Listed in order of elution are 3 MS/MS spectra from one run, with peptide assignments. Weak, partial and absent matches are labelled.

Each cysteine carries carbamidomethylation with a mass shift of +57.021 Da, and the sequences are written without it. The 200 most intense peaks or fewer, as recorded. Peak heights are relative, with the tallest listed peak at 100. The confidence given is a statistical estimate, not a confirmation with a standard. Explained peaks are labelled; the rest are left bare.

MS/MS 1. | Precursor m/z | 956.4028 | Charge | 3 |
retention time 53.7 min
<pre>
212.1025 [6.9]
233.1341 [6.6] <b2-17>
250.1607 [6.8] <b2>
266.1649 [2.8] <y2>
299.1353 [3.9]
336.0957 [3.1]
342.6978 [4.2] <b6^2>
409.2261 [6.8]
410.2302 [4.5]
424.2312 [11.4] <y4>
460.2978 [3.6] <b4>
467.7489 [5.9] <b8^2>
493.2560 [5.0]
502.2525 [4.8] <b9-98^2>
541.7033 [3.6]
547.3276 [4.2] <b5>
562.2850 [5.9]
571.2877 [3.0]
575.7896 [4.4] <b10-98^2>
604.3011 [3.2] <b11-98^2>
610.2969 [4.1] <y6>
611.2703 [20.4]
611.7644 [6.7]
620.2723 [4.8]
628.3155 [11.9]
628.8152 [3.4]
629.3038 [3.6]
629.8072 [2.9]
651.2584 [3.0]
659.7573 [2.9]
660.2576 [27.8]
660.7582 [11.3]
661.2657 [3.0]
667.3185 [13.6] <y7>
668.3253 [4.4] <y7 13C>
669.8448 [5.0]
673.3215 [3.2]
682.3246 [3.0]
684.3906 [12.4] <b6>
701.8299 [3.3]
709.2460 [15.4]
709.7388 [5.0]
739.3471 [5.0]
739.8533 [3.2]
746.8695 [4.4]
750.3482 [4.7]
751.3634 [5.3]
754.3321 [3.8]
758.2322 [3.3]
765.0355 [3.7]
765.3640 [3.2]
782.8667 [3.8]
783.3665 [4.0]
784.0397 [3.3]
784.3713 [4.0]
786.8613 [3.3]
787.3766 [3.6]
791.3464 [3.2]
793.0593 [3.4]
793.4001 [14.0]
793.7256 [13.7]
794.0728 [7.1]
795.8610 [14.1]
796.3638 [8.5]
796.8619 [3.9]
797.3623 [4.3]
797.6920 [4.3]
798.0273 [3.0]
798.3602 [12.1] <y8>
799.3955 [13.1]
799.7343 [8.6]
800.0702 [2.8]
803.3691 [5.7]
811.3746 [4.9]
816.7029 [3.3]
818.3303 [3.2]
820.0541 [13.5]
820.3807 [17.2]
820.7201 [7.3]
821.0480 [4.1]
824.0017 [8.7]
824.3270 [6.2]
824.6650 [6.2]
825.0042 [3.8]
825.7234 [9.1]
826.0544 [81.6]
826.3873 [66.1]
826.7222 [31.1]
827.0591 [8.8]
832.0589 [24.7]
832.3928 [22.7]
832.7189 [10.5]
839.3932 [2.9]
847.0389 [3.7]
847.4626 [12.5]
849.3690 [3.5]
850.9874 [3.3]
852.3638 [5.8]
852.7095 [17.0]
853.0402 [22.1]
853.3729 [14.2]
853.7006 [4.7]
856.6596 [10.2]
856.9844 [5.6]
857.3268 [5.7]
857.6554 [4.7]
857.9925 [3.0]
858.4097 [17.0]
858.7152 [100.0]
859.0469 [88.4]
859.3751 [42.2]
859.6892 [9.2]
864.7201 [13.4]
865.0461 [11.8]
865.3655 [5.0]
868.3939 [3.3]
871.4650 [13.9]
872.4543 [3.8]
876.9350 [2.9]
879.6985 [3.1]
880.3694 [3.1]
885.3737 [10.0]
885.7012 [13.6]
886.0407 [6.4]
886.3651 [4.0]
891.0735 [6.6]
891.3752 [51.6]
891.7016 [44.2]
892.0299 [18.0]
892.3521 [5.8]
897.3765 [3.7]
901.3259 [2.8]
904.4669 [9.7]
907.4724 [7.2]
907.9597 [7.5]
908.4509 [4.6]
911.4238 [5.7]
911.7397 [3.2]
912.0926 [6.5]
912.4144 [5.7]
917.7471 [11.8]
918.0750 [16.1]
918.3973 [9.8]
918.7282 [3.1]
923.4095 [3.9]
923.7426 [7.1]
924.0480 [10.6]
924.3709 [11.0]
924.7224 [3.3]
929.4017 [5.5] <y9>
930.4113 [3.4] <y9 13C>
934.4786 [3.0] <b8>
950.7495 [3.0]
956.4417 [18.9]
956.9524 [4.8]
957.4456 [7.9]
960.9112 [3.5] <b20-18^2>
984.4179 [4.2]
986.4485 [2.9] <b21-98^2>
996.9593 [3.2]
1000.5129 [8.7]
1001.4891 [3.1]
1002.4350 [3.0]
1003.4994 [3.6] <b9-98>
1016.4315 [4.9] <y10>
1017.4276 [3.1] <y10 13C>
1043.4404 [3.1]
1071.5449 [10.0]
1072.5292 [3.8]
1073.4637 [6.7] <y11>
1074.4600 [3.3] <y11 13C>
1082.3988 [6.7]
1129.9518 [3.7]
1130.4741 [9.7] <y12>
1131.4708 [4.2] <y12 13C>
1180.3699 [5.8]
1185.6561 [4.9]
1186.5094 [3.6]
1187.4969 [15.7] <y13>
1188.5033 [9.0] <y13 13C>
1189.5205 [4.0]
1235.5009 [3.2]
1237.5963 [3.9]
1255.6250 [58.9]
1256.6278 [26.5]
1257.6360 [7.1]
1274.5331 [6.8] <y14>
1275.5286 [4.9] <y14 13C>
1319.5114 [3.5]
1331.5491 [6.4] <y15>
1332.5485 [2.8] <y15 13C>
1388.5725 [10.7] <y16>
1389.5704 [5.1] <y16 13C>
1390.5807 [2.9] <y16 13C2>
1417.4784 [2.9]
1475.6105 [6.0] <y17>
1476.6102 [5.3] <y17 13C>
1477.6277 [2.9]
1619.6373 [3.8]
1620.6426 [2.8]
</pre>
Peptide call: SR[Label:13C(6)]PLSHYSS[Phospho]FGSSGGSGGGSMMGGESADK[Label:2H(4)] - 80%; SR[Label:13C(6)]PLSHYS[Phospho]SFGSSGGSGGGSMMGGESADK[Label:2H(4)] - 15%
The site of the modification is ambiguous.

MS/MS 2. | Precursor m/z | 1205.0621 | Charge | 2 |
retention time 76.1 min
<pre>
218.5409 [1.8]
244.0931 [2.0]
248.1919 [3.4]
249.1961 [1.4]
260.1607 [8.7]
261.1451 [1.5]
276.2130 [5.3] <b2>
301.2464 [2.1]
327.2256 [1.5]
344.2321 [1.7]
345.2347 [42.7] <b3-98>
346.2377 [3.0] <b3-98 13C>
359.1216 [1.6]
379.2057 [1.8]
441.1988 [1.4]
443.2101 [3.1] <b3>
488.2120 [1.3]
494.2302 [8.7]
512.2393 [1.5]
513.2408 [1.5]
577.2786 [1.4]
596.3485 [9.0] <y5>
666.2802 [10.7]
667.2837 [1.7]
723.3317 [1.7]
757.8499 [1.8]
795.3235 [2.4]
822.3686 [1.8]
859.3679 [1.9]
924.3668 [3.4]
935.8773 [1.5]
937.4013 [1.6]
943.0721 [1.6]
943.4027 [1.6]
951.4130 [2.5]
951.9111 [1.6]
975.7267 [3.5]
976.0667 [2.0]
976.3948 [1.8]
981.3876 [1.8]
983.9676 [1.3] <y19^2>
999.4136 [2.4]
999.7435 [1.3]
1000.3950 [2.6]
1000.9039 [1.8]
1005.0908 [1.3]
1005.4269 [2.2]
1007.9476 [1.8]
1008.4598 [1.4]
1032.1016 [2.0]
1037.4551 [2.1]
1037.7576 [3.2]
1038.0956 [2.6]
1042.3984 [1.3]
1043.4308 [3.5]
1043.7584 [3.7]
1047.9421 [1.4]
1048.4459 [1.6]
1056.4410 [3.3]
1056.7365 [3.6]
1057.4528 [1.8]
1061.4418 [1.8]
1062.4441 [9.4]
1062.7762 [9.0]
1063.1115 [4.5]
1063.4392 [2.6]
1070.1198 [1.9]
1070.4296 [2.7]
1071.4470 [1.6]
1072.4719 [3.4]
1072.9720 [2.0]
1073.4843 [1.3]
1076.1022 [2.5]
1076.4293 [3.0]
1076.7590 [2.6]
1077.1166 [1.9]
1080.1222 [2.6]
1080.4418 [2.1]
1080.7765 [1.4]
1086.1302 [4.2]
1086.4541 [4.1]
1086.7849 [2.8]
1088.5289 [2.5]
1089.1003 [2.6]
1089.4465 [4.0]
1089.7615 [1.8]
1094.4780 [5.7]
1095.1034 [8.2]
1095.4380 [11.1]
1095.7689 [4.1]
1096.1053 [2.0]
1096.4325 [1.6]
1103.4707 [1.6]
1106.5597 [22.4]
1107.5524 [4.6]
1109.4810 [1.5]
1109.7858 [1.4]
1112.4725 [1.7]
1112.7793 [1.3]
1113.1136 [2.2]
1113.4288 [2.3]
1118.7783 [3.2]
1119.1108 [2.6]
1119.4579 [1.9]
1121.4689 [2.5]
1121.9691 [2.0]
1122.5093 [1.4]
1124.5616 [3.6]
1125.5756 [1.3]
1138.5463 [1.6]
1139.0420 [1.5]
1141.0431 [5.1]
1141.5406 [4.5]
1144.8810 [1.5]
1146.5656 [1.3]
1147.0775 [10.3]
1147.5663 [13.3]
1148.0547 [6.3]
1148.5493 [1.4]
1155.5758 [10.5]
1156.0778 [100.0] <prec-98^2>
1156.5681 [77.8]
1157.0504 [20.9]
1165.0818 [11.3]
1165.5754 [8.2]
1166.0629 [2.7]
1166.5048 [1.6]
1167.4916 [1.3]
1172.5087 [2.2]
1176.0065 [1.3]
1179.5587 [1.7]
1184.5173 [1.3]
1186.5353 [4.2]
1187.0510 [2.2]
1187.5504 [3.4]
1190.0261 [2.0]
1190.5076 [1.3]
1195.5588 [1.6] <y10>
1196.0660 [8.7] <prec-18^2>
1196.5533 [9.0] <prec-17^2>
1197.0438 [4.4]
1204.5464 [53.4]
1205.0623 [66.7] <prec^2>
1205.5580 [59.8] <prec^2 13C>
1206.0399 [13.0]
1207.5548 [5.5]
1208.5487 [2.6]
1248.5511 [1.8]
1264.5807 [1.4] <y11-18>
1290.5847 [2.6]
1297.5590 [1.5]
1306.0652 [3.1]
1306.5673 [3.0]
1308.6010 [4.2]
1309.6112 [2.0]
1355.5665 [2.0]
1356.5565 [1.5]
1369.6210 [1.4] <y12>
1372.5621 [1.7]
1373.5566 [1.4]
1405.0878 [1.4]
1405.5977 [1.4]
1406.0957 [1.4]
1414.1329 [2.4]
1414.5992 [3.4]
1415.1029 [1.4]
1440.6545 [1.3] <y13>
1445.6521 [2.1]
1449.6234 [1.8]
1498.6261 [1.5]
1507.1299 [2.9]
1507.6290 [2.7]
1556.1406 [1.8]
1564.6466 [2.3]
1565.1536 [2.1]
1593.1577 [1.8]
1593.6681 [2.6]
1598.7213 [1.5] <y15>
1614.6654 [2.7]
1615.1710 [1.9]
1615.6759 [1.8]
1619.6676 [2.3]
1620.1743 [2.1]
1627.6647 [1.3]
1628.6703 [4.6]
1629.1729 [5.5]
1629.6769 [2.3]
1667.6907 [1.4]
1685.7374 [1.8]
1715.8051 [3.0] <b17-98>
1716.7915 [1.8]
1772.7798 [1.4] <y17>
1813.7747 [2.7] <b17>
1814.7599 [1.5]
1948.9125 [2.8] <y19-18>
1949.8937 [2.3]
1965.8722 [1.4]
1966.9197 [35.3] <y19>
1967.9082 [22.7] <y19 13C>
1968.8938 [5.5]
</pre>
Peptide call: R[Label:13C(6)]LS[Phospho]PPSSSAASSYSFSDLNSTR[Label:13C(6)] - 35%; another sequence or form - 65%

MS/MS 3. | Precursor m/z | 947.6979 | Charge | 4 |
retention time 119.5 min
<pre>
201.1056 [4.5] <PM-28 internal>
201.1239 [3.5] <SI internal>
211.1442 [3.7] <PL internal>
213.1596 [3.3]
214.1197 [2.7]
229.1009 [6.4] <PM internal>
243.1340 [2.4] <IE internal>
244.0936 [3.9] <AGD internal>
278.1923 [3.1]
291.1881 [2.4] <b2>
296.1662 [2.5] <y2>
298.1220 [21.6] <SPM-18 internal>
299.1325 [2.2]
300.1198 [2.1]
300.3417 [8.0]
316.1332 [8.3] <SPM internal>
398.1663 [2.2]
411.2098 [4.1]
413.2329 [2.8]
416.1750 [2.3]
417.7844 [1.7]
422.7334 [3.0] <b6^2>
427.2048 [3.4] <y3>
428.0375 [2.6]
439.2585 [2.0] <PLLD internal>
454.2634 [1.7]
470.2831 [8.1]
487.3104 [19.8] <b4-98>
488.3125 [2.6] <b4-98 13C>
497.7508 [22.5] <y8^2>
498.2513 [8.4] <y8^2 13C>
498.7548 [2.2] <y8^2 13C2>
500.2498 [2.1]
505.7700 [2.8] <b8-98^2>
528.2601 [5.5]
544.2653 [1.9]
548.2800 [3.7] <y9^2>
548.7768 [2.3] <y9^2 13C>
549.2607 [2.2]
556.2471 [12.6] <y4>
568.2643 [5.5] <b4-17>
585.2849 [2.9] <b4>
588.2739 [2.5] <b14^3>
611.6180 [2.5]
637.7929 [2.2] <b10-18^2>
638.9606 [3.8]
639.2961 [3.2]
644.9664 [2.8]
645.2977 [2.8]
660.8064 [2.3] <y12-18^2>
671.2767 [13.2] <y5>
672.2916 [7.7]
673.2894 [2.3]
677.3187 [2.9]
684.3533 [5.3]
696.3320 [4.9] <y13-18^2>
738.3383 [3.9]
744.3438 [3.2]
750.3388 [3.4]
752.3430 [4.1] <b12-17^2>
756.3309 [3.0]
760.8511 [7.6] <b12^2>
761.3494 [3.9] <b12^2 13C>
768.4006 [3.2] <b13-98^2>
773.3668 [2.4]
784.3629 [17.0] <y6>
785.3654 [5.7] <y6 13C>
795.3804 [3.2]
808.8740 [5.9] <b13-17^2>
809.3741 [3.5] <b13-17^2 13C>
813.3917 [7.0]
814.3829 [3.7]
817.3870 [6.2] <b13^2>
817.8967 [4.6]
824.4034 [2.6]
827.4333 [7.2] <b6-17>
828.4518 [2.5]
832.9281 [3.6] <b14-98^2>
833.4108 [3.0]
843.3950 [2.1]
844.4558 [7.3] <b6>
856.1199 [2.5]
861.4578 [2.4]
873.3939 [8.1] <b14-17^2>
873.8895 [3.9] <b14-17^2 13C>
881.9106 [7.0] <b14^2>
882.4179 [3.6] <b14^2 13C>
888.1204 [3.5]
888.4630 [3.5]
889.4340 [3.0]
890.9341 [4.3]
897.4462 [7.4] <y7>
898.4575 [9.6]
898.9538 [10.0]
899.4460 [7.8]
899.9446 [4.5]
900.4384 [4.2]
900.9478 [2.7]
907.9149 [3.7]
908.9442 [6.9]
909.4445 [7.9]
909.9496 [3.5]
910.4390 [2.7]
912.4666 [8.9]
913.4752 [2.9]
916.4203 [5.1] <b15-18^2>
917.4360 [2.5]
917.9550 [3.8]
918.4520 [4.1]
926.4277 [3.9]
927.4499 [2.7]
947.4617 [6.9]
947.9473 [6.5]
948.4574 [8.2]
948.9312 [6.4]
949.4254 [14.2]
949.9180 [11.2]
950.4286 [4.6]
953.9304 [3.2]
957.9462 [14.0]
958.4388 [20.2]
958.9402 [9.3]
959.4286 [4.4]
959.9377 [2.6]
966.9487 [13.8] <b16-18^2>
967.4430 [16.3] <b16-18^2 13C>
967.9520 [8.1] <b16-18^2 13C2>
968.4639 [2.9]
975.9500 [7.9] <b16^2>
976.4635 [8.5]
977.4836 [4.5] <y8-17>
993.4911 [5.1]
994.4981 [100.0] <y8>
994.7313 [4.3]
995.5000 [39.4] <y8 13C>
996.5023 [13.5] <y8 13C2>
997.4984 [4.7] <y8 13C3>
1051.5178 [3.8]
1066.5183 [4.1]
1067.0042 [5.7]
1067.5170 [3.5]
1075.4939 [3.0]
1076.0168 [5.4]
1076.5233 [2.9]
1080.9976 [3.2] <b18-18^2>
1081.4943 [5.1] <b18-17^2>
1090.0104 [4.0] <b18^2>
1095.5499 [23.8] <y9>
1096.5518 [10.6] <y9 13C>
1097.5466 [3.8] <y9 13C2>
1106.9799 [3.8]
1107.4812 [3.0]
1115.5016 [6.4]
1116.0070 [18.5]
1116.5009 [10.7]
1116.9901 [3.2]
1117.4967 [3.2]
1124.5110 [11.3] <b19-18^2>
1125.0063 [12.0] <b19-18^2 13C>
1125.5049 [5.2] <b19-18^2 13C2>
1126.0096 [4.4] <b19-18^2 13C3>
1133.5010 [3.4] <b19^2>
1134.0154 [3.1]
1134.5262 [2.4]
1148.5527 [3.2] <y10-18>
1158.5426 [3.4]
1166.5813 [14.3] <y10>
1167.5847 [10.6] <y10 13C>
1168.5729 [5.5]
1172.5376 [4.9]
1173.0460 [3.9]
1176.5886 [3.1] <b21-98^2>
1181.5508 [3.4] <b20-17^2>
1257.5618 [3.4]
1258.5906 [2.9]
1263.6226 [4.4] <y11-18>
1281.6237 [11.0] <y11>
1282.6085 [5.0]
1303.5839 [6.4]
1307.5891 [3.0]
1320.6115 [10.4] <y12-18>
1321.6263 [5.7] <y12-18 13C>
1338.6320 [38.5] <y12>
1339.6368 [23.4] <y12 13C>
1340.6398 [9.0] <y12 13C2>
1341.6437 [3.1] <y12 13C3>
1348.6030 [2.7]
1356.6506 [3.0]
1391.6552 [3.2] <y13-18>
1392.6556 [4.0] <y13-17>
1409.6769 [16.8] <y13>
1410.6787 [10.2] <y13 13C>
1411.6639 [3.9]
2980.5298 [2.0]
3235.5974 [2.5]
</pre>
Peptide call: QR[Label:13C(6)]LT[Phospho]PR[Label:13C(6)]PS[Phospho]PSPMIESTPMSIAGDATPLLDEMDR[Label:13C(6)] - 50%; QR[Label:13C(6)]LT[Phospho]PR[Label:13C(6)]PSPS[Phospho]PMIESTPMSIAGDATPLLDEMDR[Label:13C(6)] - 45%
The site of the modification is ambiguous.

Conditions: The sample was prepared from Homo sapiens. Experimental condition: strain: Jurkat (CD22BBz CAR clone) co-incubated with NALM6; material: cells; time: 15 min co-incubation; extract: phosphopeptides (TiO2 and Fe-NTA enrichment); fraction: high pH fraction 6. Protease: trypsin. Spectra were acquired by HCD fragmentation; the instrument was Q Exactive HF-X.